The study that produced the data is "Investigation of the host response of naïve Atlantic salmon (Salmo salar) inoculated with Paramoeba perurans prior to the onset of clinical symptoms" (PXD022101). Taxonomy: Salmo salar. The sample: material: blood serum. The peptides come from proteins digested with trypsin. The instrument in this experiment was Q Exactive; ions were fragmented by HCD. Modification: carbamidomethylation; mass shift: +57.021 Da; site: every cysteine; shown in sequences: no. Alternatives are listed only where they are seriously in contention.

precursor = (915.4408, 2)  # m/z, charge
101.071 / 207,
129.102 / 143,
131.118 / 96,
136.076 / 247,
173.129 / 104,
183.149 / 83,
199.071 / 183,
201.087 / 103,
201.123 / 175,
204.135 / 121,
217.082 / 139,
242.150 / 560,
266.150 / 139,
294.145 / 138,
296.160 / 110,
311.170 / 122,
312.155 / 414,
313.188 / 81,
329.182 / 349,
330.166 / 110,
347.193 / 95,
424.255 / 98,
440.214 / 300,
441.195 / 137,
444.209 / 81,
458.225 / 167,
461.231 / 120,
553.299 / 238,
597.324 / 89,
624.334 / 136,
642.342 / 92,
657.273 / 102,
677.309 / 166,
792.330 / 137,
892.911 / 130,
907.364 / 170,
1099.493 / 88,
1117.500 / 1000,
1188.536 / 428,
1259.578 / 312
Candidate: ESLQLAAPIDDTDQEGK
Conf.: 0.99
Formula: C76H124N20O32; Calculated mass: 1828.8691 Da; Mass error: -1.1 ppm; Bonds covered: 11 of 16; Residues whose order the peaks leave open: E1-S2, P8-I9, T12-D13, Q14-E15, G16-K17
Fragment matches: 1117.500 (y10) | 242.150 (internal LQ) | 1188.536 (y11) | 312.155 (b3-H2O) | 329.182 (internal SLQ) | 1259.578 (y12) | 440.214 (b4-H2O) | 553.299 (b5-H2O) | 101.071 (immonium Q) | 199.071 (b2-H2O) | 201.123 (internal SL) | 907.364 (y8) | 458.225 (b4) | 677.309 (y6) | 129.102 (y1-H2O) | 217.082 (b2) | 792.330 (y7) | 441.195 (b4-NH3) | 624.334 (b6-H2O) | 311.170 (internal SLQ-H2O) | 204.135 (y2) | 461.231 (y4) | 330.166 (b3) | 173.129 (internal SL-CO) | 657.273 (internal PIDDTD) | 642.342 (b6) | 1099.493 (y10-H2O) | 313.188 (internal QLA) | 444.209 (y4-NH3)